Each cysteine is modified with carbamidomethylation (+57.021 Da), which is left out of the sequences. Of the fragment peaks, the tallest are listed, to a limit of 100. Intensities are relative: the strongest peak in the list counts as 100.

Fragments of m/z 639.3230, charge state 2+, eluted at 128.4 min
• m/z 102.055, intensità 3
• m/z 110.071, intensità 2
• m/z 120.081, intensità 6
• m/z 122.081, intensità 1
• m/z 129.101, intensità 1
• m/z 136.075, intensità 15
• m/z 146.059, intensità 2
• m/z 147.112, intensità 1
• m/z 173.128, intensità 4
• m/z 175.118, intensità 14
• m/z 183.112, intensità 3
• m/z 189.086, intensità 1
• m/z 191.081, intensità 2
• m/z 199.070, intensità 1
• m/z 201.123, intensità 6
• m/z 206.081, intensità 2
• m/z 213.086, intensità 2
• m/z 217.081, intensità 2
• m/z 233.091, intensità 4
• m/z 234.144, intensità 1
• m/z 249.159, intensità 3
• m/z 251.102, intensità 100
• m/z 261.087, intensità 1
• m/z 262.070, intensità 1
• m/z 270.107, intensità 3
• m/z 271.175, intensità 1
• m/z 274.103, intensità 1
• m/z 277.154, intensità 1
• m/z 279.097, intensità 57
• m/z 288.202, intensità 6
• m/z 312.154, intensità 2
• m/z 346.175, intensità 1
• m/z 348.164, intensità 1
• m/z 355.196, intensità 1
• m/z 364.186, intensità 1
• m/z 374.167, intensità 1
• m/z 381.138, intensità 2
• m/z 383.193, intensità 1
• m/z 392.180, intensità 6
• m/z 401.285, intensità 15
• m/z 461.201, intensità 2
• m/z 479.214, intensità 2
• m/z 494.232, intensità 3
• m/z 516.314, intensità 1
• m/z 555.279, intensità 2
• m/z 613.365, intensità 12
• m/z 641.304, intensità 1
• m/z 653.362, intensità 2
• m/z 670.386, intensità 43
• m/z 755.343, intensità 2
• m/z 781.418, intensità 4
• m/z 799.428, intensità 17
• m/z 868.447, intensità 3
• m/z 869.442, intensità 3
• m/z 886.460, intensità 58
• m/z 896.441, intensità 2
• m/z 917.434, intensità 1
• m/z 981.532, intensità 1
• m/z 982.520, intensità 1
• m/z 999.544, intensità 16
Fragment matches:
m/z 175.12: y1+ +R
m/z 288.20: y2+ +L
m/z 401.29: y3+ +I
m/z 516.31: y4+ +D
m/z 613.37: y5+ +P
m/z 670.39: y6+ +G
m/z 799.43: y7+ +Q[Deamidated]
m/z 886.46: y8+ +S
m/z 999.54: y9+ +L
m/z 279.10: b2+ +DY
m/z 392.18: b3+ +L
m/z 479.21: b4+ +S
m/z 271.18: y2-NH3+
m/z 653.36: y6-NH3+
m/z 781.42: y7-H2O+
m/z 868.45: y8-H2O+
m/z 981.53: y9-H2O+
m/z 982.52: y9-NH3+
m/z 261.09: b2-H2O+
m/z 374.17: b3-H2O+
m/z 461.20: b4-H2O+
m/z 251.10: a2+
m/z 364.19: a3+
m/z 173.13: internal LS-CO
m/z 183.11: internal LS-H2O
m/z 189.09: internal SQ[Deamidated]-CO
m/z 199.07: internal SQ[Deamidated]-H2O
m/z 201.12: internal LS
m/z 213.09: internal PD
m/z 217.08: internal SQ[Deamidated]
m/z 249.16: internal YL-CO
m/z 270.11: internal GPD
m/z 274.10: internal SQ[Deamidated]G
m/z 277.15: internal YL
m/z 383.19: internal GPDI
m/z 136.08: immonium Y
Putative peptide: DYLSQ[Deamidated]GPDILR (prob. 0.99)
Modified residues: deamidation on Q5; Calculated mass: 1276.6299 Da; Error: +1.2 ppm; Backbone bonds with an ion: 9 of 10; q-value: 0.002; Precursor neutral mass: 1276.631 Da; Residues whose order the peaks leave open: D1-Y2

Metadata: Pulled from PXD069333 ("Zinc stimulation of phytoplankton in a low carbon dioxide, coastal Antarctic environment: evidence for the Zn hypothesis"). Conditions of this sample: organism: marine phytoplankton community (marine metagenome); material: seawater particulate biomass on GFF filter; setting: coastal Antarctic surface ocean, shipboard incubation. Cleavage enzyme: trypsin. Data acquired on Orbitrap Fusion.